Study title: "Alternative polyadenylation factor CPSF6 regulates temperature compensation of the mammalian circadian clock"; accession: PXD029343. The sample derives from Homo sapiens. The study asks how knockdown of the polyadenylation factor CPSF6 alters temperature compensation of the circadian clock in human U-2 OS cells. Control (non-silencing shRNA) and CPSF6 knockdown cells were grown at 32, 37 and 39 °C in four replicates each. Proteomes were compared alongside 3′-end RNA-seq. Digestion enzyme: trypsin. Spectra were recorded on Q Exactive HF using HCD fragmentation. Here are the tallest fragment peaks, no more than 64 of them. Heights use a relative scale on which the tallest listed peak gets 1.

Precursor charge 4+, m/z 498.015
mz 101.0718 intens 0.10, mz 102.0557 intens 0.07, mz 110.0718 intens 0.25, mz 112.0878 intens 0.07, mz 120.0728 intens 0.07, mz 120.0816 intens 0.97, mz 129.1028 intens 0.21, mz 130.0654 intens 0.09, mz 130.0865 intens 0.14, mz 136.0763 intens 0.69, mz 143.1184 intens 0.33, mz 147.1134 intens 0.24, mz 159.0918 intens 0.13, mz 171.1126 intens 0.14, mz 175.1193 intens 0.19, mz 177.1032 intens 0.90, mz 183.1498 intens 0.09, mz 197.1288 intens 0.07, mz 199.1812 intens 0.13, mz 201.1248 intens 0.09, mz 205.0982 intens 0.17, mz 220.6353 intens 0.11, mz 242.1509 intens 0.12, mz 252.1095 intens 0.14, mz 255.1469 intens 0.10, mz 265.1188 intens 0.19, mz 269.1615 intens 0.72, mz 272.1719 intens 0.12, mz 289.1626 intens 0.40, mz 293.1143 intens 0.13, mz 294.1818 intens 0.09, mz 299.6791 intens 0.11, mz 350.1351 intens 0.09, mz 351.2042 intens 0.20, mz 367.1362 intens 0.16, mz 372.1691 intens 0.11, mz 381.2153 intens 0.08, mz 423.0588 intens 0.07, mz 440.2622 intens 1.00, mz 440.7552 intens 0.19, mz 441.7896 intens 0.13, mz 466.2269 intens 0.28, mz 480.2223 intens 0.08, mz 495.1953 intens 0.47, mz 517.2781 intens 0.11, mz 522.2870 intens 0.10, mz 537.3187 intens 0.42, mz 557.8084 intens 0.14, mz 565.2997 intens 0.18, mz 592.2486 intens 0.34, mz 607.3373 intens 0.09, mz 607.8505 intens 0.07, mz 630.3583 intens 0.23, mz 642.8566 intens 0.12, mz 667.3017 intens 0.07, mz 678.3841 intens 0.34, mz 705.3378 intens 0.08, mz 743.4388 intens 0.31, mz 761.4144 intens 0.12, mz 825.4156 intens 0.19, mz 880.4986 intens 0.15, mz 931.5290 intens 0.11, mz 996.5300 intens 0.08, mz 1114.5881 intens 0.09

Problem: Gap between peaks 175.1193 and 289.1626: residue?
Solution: A residue mass of 114.0429, that of asparagine (N), matches the observed gap of 114.0433.

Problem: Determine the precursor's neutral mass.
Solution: 1988.031 Da. Working: subtract the proton mass 1.00728 from the m/z, then multiply by 4.

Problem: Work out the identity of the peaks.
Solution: 175.1193 is y(1) +R, 289.1626 is y(2) +N, 517.2781 is y(4) +ID, 630.3583 is y(5) +I, 743.4388 is y(6) +L, 880.4986 is y(7) +H, 440.7552 is y(7)²⁺, 522.2870 is y(8)²⁺ +Y, 557.8084 is y(9)²⁺ +A, 607.3373 is y(10)²⁺ +V, 642.8566 is y(11)²⁺ +A, 252.1095 is b(2) +NH, 495.1953 is b(4) +QD, 592.2486 is b(5) +P, 705.3378 is b(6) +L, 242.1509 is internal-AVA, 372.1691 is internal-AYH, 101.0718 is imm. Q, 110.0718 is imm. H, 112.0878 is imm. R-NH3, 136.0763 is imm. Y

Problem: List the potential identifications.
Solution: NHQDPLAVAYHLIIDNR, probability 0.99
Likely interfering peptide: GFYEGIM[Oxidation]LVDGFK, charge 3, m/z 497.92; its peaks: 147.1134 is y(1), 205.0982 is b(2), 294.1818 is y(2), 351.2042 is y(3), 466.2269 is y(4), 565.2997 is y(5), 678.3841 is y(6), 825.4156 is y(7)